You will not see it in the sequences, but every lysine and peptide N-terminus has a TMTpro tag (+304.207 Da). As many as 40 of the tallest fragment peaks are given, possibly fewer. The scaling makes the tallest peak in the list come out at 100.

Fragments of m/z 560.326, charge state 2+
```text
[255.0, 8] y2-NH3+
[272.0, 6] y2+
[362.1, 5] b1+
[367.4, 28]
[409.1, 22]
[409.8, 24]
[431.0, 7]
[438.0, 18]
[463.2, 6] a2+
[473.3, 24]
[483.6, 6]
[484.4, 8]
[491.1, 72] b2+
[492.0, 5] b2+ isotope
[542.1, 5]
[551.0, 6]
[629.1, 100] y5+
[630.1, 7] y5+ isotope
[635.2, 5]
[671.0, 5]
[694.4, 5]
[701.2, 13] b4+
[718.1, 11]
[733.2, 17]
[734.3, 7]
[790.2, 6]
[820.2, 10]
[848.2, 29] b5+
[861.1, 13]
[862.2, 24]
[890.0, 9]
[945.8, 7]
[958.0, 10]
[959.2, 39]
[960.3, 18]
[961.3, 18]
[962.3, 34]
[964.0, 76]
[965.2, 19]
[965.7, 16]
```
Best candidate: GEPLFPR
P(correct): 0.90
PTMs: only the fixed ones
Formula: C46[13C]7H83N11[15N]2O13
Monoisotopic mass: 1118.6409 Da
Matched intensity: 33%
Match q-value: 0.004
Precursor neutral mass: 1118.637 Da
Residues the ladder does not order: P3-L4, P6-R7

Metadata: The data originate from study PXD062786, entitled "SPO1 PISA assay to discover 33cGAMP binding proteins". Taxon: Bacillus phage SPO1. Sample details: material: phage-infected cell lysate; extract: soluble protein after heat treatment (PISA); multiplexed conditions: buffer control, 3′3′-cGAMP 200 µM, 3′3′-cGG 200 µM; heat gradient 48–58 °C. Digest: trypsin. Mass spectrometer Orbitrap Eclipse, fragmentation CID. Low-resolution MS/MS; allow 0.5 m/z on fragment masses.